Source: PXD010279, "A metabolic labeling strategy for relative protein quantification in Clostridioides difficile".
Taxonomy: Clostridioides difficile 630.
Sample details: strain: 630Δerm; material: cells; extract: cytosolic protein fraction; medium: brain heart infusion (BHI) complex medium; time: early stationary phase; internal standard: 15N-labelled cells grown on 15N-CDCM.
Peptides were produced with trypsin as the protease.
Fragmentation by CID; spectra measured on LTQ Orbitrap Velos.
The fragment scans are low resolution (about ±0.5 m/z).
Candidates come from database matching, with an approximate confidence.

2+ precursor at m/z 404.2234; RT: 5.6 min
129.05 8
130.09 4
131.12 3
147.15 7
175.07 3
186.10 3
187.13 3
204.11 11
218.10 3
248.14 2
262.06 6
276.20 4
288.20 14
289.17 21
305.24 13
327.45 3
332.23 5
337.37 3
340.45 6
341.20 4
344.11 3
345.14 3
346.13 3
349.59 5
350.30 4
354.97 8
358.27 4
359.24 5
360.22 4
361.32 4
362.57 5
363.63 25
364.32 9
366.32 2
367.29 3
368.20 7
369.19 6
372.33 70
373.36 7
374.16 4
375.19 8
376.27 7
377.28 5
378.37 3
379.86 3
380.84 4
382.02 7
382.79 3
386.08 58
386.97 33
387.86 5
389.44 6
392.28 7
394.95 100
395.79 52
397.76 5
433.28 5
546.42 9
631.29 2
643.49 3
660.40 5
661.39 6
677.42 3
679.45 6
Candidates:
* M[+15.9949]NLKGTK (99%)
Modifications: oxidation on M1 | Molecular formula: C33H62N10O11S | Monoisotopic mass: 806.4320 Da | Precursor mass error: +0.3 ppm | Bonds covered: 6 of 6 | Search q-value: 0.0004 | From protein: Rubrerythrin (rbr, Q18A24) | Precursor neutral mass: 806.432 Da
Annotated peaks:
- 129.05: y1-18
- 147.15: y1
- 248.14: y2
- 262.06: b2
- 288.20: y3-17
- 305.24: y3
- 358.27: b3-17
- 375.19: b3
- 394.95: p-18(2+)
- 433.28: y4
- 546.42: y5
- 660.40: y6
- 661.39: b6